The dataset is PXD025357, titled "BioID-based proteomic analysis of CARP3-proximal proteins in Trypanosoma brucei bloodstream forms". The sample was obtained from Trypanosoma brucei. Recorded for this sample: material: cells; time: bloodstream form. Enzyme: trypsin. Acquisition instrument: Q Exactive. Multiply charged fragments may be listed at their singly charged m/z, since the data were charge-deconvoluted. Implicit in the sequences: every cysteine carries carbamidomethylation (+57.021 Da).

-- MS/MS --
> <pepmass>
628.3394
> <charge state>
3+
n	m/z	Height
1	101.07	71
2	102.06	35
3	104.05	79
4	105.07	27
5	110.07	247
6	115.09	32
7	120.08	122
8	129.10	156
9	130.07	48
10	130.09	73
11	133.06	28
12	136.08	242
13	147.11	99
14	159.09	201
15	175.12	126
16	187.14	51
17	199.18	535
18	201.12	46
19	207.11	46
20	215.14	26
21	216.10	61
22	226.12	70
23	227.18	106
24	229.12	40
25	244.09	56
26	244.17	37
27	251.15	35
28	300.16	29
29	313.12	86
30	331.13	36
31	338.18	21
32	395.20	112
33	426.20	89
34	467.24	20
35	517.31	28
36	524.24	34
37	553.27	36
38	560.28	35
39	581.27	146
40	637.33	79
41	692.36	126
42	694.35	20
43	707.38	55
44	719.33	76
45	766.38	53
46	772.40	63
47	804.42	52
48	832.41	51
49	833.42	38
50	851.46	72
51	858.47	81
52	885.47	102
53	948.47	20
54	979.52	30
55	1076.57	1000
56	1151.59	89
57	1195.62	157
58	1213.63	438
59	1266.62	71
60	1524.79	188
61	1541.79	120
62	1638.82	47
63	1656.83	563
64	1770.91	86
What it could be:
* LLDQSIHPQTIIEGYR 0.99
Mods: none
Elemental formula: C84H135N23O26
Calculated monoisotopic mass: 1881.9949 Da
Precursor error: +0.8 ppm
Bonds covered: 12 of 15
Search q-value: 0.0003
Protein match: CCT-beta (Tb11.42.0003, Q386W9)
Measured neutral mass: 1881.996 Da
Ion assignments:
- 175.12: y1+
- 338.18: y2+
- 395.20: y3+
- 524.24: y4+
- 637.33: y5+
- 851.46: y7+
- 979.52: y8+
- 1076.57: y9+
- 1213.63: y10+
- 707.38: y12++
- 1656.83: y14+
- 885.47: y15++
- 227.18: b2+
- 1195.62: y10-H2O+
- 1524.79: y13-NH3+
- 1638.82: y14-H2O+
- 199.18: a2+
- 187.14: int. TI-CO
- 201.12: int. SI
- 215.14: int. TI
- 216.10: int. QS
- 226.12: int. PQ
- 229.12: int. LD
- 244.09: int. DQ
- 251.15: int. IH
- 300.16: int. IEG
- 313.12: int. DQS-H2O
- 331.13: int. DQS
- 101.07: Imm-Q
- 102.06: Imm-E
- 110.07: Imm-H
- 136.08: Imm-Y